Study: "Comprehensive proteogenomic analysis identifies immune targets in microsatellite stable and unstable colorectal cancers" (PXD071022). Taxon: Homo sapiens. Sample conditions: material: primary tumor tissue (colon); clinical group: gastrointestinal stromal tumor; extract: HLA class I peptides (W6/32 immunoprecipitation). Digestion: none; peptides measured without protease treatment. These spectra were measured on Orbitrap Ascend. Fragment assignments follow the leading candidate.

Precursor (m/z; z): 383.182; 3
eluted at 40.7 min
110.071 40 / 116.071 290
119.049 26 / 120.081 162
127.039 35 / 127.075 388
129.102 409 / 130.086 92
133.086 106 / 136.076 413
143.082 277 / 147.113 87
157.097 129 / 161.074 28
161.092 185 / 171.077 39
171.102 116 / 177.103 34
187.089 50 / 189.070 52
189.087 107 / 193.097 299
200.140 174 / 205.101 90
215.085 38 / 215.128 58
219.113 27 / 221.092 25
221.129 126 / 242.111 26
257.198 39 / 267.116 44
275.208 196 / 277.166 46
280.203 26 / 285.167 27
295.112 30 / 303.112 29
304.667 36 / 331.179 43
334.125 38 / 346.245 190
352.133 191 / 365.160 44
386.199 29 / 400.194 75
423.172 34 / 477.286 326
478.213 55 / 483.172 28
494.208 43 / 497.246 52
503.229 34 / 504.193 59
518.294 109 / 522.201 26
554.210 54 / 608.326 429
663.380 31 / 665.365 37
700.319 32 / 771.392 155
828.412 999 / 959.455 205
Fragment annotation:
147.11,y1 +K
275.21,y2 +K
346.25,y3 +A
477.29,y4 +M
608.33,y5 +M
304.67,y5(2+)
771.39,y6 +Y
386.20,y6(2+)
828.41,y7 +G
959.46,y8 +M
189.09,b2 +ST
129.10,y1-18
130.09,y1-17
257.20,y2-18
171.08,b2-18
522.20,b5-18
161.09,a2
161.07,int MG-28
189.07,int MG
193.10,int GY-28
200.14,int AK
221.09,int GY
267.12,int YM-28
295.11,int YM
331.18,int MAK
334.13,int MMA
352.13,int MGY
483.17,int MGYM
136.08,immonium Y
Putative IDs:
#1 STMGYMMAKK	0.99
Molecular formula: C48H82N12O14S3 | Theoretical neutral mass: 1146.5236 Da | Explained intensity: 64% | Backbone bonds with an ion: 8 of 9 | Precursor neutral mass: 1146.524 Da